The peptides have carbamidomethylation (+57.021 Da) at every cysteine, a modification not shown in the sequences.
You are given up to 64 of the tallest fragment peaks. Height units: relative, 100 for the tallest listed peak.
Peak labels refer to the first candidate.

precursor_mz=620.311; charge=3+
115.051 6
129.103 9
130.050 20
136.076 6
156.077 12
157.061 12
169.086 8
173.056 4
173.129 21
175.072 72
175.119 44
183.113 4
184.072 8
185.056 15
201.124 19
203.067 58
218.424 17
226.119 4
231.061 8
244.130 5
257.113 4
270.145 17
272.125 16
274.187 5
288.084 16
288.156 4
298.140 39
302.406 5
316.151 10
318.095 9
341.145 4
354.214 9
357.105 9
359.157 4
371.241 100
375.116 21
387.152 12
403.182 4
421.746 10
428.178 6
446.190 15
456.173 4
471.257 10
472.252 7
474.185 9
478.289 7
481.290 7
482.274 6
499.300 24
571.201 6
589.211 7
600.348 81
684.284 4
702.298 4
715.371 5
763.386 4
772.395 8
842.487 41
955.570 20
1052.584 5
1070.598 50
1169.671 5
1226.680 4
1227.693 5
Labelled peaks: 175.119 y1 +R, 274.187 y2 +V, 371.241 y3 +P, 499.300 y4 +Q, 600.348 y5 +T, 842.487 y6 +K[+114.0429], 421.746 y6²⁺, 955.570 y7 +L, 478.289 y7²⁺, 1070.598 y8 +D, 1169.671 y9 +V, 1226.680 y10 +G, 772.395 y13²⁺ +SDD, 203.067 b2 +DS, 316.151 b3 +L, 403.182 b4 +S, 354.214 y3-NH3, 481.290 y4-H2O, 482.274 y4-NH3, 1052.584 y8-H2O, 763.386 y13-H2O²⁺, 185.056 b2-H2O, 298.140 b3-H2O, 175.072 a2, 288.156 a3, 173.056 int. DG, 173.129 int. SL-CO, 183.113 int. SL-H2O, 201.124 int. SL, 226.119 int. QP, 231.061 int. DD, 272.125 int. DGV, 288.084 int. DDG, 318.095 int. SDD, 375.116 int. SDDG, 387.152 int. DDGV, 471.257 int. DLK[+114.0429], 472.252 int. K[+114.0429]TQ, 1227.693 y10 13C
Call: DSLSDDGVDLK[+114.0429]TQPVR 0.99
Chemical formula: C76H127N23O31 | Calculated monoisotopic mass: 1857.9068 Da | Matched intensity: 79% | Protein's organism: Homo sapiens | Measured neutral mass: 1857.911 Da

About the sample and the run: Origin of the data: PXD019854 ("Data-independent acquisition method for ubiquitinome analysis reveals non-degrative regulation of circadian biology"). The specimen is from Homo sapiens. The study develops a data-independent acquisition workflow for antibody-enriched diGly (ubiquitin remnant) peptides and applies it to TNF signaling and the circadian ubiquitinome in human cell lines. Sample details: strain: U2OS; material: cells; treatment: MG132 (proteasome inhibitor); dose: 10 µM; time: 4 h; medium: DMEM with 10% fetal bovine serum; extract: diGly (K-ε-GG) antibody enrichment; fraction: pool P2. Proteins were subjected to digestion with trypsin. Spectra from Q Exactive, fragmentation method HCD.